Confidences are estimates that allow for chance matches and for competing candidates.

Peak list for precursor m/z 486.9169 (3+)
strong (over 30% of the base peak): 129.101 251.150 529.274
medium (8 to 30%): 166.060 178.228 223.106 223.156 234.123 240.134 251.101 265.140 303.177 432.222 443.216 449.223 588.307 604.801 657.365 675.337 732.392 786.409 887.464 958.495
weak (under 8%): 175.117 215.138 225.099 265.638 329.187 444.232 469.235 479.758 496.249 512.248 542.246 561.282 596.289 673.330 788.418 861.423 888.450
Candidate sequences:
1. LHSYATEKPEGAR - 99%
PTMs: none; Monoisotopic mass: 1457.7263 Da; Precursor mass error: +1.8 ppm; Matched intensity: 65%; Bond coverage: 11 of 12; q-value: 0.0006; Neutral mass: 1457.729 Da; Cleavage: one end was not made by the enzyme; Residues the ladder does not order: G11-A12
Peak annotations:
y5: 529.27
b2: 251.15
y5++: 265.14
SY-CO internal: 223.11
y11++: 604.80
y8: 887.46
y3: 303.18
y6: 657.37
a2: 223.16
y4: 432.22
y12+++: 449.22
y7: 786.41
y9: 958.50
SY internal: 251.10
y1: 175.12
b6: 673.33
y10++: 561.28
y8++: 444.23
y11-NH3++: 596.29
y6++: 329.19
HS internal: 225.10
y5-NH3: 512.25

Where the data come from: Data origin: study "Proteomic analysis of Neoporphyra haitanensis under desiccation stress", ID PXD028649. The sample was taken from Pyropia haitanensis. Sample conditions: material: thalli; treatment: desiccation to 5% relative water content. Digestion of the proteins employed trypsin. Fragmentation by HCD; spectra measured on Orbitrap Fusion Lumos.